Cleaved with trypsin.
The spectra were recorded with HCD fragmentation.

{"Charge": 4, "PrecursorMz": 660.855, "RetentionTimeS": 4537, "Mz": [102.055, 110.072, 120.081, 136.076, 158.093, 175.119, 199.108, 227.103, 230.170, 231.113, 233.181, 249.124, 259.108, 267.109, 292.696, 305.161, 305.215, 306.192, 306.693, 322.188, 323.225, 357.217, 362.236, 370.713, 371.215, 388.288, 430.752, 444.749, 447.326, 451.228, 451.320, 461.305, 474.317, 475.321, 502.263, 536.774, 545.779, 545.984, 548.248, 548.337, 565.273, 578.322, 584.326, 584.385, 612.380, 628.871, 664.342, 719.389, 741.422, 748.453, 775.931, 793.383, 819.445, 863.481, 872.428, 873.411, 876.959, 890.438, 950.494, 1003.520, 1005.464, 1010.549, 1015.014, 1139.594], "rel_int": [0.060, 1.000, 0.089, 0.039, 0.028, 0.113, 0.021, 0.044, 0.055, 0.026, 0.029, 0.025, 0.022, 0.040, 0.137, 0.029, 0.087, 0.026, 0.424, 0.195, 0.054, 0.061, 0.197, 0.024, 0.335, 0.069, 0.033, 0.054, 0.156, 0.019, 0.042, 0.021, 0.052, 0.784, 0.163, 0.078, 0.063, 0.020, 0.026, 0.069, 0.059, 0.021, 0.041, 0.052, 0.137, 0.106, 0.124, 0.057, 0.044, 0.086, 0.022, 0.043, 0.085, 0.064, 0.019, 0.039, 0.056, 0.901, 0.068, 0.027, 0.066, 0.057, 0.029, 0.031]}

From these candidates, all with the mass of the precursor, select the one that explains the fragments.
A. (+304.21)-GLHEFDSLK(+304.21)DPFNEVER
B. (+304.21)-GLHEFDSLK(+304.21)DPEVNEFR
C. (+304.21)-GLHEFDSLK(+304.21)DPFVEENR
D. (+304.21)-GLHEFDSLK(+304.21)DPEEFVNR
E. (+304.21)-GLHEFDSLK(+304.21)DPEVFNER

B

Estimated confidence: confident, 99%
Fragment assignments:
imm. H	110.072
y7	890.438
b2	475.321
b3++	306.693
b4++	371.215
b1	362.236
y2	322.188
b6++	502.263
a2	447.326
b3	612.380
y5	664.342
y1	175.119
imm. F	120.081
cleaved tag	305.215
int. DSLK(+304.21)	748.453
y11++	819.445
b7-H2O++	536.774
int. K(+304.21)D	548.337
y13++	950.494
y8	1005.464
b7++	545.779
imm. E	102.055
y4	565.273
y9++	719.389
y12++	876.959
b5++	444.749
a3	584.385
b4	741.422
int. PE	227.103
y6	793.383
b10+++	584.326
int. HE	267.109
y7-NH3	873.411
y14++	1015.014
y2-NH3	305.161
y1-NH3	158.093
b6	1003.520
y4-NH3	548.248
y10++	775.931
int. PE-CO	199.108
b9+++	545.984
y3	451.228
y7-H2O	872.428